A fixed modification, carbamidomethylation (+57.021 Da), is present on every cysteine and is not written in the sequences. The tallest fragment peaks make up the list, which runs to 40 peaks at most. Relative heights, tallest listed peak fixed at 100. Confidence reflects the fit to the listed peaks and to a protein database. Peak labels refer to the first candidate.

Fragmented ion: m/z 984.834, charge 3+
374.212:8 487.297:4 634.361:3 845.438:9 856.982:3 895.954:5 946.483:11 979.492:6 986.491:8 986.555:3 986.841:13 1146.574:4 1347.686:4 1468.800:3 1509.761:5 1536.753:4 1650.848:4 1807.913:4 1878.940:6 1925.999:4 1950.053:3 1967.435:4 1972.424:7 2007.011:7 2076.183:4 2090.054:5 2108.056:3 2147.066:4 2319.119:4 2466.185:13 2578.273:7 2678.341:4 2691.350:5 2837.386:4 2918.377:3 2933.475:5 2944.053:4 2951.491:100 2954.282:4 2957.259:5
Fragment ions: 374.212 b3; 487.297 b4; 634.361 b5; 845.438 y9; 946.483 y10; 1536.753 b13; 1807.913 b16; 1878.940 b17; 2007.011 b18; 2090.054 b19-H2O; 2108.056 b19; 2147.066 y21; 2319.119 y23; 2466.185 y24; 2578.273 b25
Shortlist: {"LM[Oxidation]ILFGDVAM[Oxidation]HYILSAAQTADGGGLVEK": 0.90}
Modifications: oxidation on M2 and oxidation on M10; Formula: C131H210N32O41S2; Calculated mass: 2951.4773 Da; Share of listed intensity explained: 30%; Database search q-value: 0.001; Organism: Mus musculus

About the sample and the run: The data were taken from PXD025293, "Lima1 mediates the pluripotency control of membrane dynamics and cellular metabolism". The sample was prepared from Mus musculus. The study examines the role of Lima1 in mouse embryos and pluripotent stem cells, including its control by the naive pluripotency circuit and its function in membrane blebbing and mitochondrial energetics. This proteomics dataset identifies potential Lima1 interactors by proximity-dependent biotinylation followed by enrichment of biotinylated peptides. The sample: treatment: proximity-dependent biotinylation of Lima1 interactors; extract: anti-biotin antibody enrichment of biotinylated peptides. The proteins were cleaved with trypsin. Measured on timsTOF Pro. The software merged each recognised isotope cluster into one peak at charge 1.